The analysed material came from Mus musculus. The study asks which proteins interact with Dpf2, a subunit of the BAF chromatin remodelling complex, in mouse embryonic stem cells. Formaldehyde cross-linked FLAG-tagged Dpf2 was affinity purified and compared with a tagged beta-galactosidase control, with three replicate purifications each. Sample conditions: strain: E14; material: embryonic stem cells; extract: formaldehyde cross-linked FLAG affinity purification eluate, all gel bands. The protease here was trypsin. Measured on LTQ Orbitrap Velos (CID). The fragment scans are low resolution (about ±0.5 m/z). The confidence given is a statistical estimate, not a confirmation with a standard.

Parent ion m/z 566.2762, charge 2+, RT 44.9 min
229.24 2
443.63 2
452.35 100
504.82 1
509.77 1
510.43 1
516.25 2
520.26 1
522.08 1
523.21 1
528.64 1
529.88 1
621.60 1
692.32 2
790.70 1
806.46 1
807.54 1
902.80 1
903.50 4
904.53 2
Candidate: IDPNAW[Dioxidation]VER, 85% / anything else, 15%
Modifications: dioxidation on W6 | Formula: C49H74N14O17 | Theoretical neutral mass: 1130.5356 Da | Protein: Beta-galactosidase (lacZ, P00722) | Protein positions: 802-810 | Organism: Escherichia coli | Measured neutral mass: 1130.538 Da
Labelled peaks: y5 (692.32), y7 (903.50), y7²⁺ (452.35), y7 iso1 (904.53)